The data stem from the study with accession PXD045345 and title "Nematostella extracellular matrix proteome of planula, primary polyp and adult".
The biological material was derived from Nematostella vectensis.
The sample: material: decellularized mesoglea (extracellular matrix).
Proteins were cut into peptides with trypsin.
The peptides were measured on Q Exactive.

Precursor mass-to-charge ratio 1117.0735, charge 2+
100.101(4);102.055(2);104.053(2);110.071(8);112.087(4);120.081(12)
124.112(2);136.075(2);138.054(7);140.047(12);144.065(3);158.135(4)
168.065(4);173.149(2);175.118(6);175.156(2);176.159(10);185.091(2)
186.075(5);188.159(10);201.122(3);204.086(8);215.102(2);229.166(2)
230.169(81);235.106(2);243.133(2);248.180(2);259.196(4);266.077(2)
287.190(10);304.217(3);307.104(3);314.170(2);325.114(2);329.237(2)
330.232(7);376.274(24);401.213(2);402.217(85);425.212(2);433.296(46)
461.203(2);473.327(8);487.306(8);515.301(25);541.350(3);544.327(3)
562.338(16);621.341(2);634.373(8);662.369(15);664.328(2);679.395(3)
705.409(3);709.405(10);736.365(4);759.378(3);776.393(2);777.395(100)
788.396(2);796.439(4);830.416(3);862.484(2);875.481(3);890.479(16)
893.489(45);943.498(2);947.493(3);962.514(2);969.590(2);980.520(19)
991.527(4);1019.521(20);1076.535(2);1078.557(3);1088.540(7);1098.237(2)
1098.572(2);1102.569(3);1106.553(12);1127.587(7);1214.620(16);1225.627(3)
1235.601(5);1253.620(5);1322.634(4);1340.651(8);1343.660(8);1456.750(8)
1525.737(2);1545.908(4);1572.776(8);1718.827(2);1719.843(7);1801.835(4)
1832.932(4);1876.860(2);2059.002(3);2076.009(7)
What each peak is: 376.27 [y(1) +K(tmt)] | 433.30 [y(2) +G] | 562.34 [y(3) +E] | 709.41 [y(4) +F] | 796.44 [y(5) +S] | 893.49 [y(6) +P] | 980.52 [y(7) +S] | 1127.59 [y(8) +F] | 1214.62 [y(9) +S] | 1343.66 [y(10) +E] | 1456.75 [y(11) +I] | 1718.83 [y(13) +FD] | 287.19 [b(1) +(tmt)-G] | 402.22 [b(2) +D] | 515.30 [b(3) +I] | 662.37 [b(4) +F] | 777.40 [b(5) +D] | 890.48 [b(6) +I] | 1019.52 [b(7) +E] | 1106.55 [b(8) +S] | 1253.62 [b(9) +F] | 1340.65 [b(10) +S] | 544.33 [y(3)-H2O] | 875.48 [y(6)-H2O] | 962.51 [y(7)-H2O] | 759.38 [b(5)-H2O] | 1088.54 [b(8)-H2O] | 1235.60 [b(9)-H2O] | 1322.63 [b(10)-H2O] | 259.20 [a(1)] | 487.31 [a(3)] | 634.37 [a(4)] | 862.48 [a(6)] | 991.53 [a(7)] | 1078.56 [a(8)] | 1225.63 [a(9)] | 185.09 [internal SP] | 235.11 [internal SF] | 243.13 [internal IE] | 461.20 [internal PSFE] | 102.06 [immonium E] | 120.08 [immonium F] | 230.17 [whole tag]
Top candidate: (tmt)-GDIFDIESFSPSFEGK(tmt) - very high, 99%
PTMs: a TMT 6/10/11-plex tag on the N-terminus and a TMT 6/10/11-plex tag on K16
Error: -1.4 ppm
Source protein: NAD(P)-binding domain-containing protein (NEMVEDRAFT_v1g217783, A7SUR8)
Position in protein: 56-71
Species: Nematostella vectensis
Order taken from the database: none